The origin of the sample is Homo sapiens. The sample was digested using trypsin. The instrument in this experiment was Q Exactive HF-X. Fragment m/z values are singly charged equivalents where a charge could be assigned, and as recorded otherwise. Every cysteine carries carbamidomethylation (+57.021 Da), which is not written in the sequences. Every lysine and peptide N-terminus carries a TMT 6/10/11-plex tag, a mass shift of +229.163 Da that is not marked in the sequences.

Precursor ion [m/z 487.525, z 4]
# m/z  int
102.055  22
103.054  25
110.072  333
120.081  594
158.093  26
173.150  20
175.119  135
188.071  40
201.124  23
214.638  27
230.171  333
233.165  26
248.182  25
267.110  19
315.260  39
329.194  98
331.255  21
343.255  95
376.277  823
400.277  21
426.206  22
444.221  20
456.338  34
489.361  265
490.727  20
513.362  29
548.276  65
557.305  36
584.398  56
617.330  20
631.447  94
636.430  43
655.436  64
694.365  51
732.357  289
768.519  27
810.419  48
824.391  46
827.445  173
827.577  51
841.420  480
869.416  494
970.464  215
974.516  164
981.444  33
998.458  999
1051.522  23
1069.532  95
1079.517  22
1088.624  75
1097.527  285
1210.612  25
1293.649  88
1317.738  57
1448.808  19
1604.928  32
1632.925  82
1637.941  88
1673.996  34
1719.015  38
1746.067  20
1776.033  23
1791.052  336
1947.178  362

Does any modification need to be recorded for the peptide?
None to report.

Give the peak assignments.
y1 +K: 376.277
y2 +I: 489.361
y3 +F: 636.430
b1 +L: 343.255
b3 +CN: 617.330
b4 +D: 732.357
b5 +H: 869.416
b6 +E: 998.458
b7 +V: 1097.527
b8 +L: 1210.612
b5-H2O++: 426.206
b6-H2O++: 490.727
b7-H2O: 1079.517
b9-H2O: 1293.649
a1: 315.260
a5: 841.420
a6: 970.464
a7: 1069.532
HE internal: 267.110
imm E: 102.055
imm H: 110.072
imm F: 120.081
tag ion: 230.171

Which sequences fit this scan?
LCNDHEVLTFIK 0.99

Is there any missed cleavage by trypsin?
No missed sites.

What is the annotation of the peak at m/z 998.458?
The ion b6 accounts for m/z 998.458: the first 6 residues (LCNDHE), charge 1+.